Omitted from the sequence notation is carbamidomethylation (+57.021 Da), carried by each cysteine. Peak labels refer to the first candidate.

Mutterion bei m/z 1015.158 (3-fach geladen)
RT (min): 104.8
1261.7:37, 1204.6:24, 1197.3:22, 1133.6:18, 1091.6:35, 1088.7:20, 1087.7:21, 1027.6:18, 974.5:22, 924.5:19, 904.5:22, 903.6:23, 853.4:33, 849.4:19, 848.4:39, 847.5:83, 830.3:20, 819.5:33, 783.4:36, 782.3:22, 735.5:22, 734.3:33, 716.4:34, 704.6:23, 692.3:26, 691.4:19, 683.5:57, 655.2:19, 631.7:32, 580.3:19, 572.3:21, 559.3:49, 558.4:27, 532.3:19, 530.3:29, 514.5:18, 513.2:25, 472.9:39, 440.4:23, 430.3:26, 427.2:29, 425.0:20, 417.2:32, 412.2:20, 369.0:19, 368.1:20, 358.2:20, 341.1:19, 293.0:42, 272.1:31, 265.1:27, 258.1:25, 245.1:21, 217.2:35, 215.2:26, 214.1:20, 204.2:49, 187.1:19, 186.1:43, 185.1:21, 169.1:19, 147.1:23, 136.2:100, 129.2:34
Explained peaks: 147.1 -> y1 +K, 204.2 -> y2 +G, 417.2 -> y4 +NV, 530.3 -> y5 +I, 716.4 -> y6 +W, 853.4 -> y7 +H, 924.5 -> y8 +A, 272.1 -> b2 +RD, 185.1 -> b3²⁺ +P, 734.3 -> b6 +M(ox)AM(ox), 847.5 -> b7 +L, 472.9 -> b8²⁺ +P, 1091.6 -> b9 +F, 1204.6 -> b10 +L, 1261.7 -> b11 +G, 819.5 -> b14²⁺ +YNV, 186.1 -> y2-H2O, 830.3 -> b7-NH3, 129.2 -> a1, 136.2 -> immonium Y, 848.4 -> b7 isotope
Potential peptides:
  RDPM(ox)AM(ox)LPFLGYNVGDYFAHWINVGK | 99%
Calculated monoisotopic mass: 3042.4521 Da | Matched intensity: 43% | Cleavages seen: 16 of 25 | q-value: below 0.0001 | Protein match: Phosphoenolpyruvate carboxykinase [GTP] (pckG, A0QP32) | Position in protein: 460-485 | Organism: Mycolicibacterium smegmatis | Measured neutral mass: 3042.452 Da | Order not shown by the fragments: R1-D2, M4-M6, Y12-V14, G15-F18, N23-V24

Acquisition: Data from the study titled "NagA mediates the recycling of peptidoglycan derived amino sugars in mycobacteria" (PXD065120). The sample material stems from Mycolicibacterium smegmatis. Sample details: material: whole cells; medium: Middlebrook 7H9; time: mid-exponential phase (OD600 0.8); genotype: nagA deletion mutant. The digestion used trypsin. What were the spectra measured on? Orbitrap Fusion. Low-resolution MS/MS; allow 0.5 m/z on fragment masses.